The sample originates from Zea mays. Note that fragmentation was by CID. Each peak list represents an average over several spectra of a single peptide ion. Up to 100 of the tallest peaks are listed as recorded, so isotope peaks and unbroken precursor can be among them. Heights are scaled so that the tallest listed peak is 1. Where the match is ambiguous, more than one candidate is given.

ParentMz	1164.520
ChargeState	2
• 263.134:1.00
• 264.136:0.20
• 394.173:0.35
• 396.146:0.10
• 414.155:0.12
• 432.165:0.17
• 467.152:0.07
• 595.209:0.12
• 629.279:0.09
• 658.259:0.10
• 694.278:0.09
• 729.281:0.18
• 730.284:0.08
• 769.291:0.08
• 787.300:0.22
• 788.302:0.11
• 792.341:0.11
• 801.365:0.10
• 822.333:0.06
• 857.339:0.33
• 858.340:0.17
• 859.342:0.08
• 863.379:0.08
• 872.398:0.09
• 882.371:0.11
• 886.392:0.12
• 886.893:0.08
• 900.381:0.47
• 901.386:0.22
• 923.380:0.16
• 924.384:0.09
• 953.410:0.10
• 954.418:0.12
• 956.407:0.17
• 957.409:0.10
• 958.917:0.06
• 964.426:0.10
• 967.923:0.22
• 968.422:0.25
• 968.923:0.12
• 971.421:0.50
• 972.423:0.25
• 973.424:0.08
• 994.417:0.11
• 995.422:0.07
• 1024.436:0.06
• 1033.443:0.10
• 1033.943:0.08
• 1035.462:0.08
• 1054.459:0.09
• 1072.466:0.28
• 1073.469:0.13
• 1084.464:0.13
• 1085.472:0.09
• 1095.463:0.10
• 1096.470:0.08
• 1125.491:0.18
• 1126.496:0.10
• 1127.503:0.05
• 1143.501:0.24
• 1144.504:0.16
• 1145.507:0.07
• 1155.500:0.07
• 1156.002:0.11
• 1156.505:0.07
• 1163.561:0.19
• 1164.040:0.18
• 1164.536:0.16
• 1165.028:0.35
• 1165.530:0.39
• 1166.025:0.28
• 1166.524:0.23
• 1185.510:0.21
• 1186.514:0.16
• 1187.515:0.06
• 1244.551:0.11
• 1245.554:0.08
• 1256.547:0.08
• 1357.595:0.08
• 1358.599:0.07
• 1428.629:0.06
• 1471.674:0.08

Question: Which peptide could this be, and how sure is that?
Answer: AGDSTPEELATATQVQGDYMPF, 0.99

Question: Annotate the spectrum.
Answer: 263.134 y2+ | 264.136 y2+ isotope | 394.173 y3+ | 414.155 b5-H2O+ | 432.165 b5+ | 467.152 internal-GDYM | 658.259 b7+ | 729.281 y6+ | 730.284 y6+ isotope | 769.291 b8-H2O+ | 787.300 b8+ | 788.302 b8+ isotope | 857.339 y7+ | 858.340 y7+ isotope | 859.342 y7+ 2nd isotope | 872.398 a9+ | 882.371 b9-H2O+ | 900.381 b9+ | 901.386 b9+ isotope | 953.410 b10-H2O+ | 954.418 b10-H2O+ isotope | 956.407 y8+ | 957.409 y8+ isotope | 971.421 b10+ | 972.423 b10+ isotope | 973.424 b10+ 2nd isotope | 1054.459 b11-H2O+ | 1072.466 b11+ | 1073.469 b11+ isotope | 1084.464 y9+ | 1085.472 y9+ isotope | 1125.491 b12-H2O+ | 1126.496 b12-H2O+ isotope | 1127.503 b12-H2O+ 2nd isotope | 1143.501 b12+ | 1144.504 b12+ isotope | 1145.507 b12+ 2nd isotope | 1155.500 precursor-H2O++ | 1156.002 precursor-H2O++ isotope | 1156.505 precursor-H2O++ 2nd isotope | 1185.510 y10+ | 1186.514 y10+ isotope | 1187.515 y10+ 2nd isotope | 1244.551 b13+ | 1245.554 b13+ isotope | 1256.547 y11+ | 1357.595 y12+ | 1358.599 y12+ isotope | 1428.629 y13+ | 1471.674 b15+

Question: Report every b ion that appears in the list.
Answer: b5, b7, b8, b9, b10, b11, b12, b13 and b15.